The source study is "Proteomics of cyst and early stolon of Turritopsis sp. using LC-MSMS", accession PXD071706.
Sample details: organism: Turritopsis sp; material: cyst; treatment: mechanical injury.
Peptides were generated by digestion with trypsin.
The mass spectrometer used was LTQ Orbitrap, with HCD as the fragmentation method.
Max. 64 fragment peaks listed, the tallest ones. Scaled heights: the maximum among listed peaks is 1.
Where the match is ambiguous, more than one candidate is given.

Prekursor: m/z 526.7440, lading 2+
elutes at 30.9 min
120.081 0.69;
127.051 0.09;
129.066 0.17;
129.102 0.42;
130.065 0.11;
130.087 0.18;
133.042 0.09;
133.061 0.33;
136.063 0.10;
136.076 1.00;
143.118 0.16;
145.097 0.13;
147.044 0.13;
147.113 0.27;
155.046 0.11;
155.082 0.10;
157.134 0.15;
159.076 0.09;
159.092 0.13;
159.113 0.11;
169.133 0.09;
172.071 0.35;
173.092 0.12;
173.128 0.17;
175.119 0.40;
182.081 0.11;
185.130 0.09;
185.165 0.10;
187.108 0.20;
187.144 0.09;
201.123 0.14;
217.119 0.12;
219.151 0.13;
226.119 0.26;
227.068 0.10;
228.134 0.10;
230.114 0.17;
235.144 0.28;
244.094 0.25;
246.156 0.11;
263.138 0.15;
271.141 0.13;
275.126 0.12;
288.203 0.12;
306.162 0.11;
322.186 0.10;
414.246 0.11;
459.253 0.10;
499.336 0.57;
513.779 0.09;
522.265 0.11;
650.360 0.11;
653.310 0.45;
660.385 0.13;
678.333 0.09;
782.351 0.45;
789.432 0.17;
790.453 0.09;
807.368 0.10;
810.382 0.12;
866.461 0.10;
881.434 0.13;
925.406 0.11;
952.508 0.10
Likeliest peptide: GNVEMFEAR (99%)
Modifications: none; Molecular formula: C44H69N13O15S; Monoisotopic mass: 1051.4757 Da; Precursor error: -2.1 ppm; Matched intensity: 25%; Bond coverage: 6 of 8; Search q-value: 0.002; Neutral mass: 1051.473 Da
Peaks accounted for: immonium F at 120.08, b2-NH3 at 155.05, b2 at 172.07, y1 at 175.12, y2 at 246.16, b3 at 271.14, y4 at 522.27, y5 at 653.31, y6 at 782.35, y7 at 881.43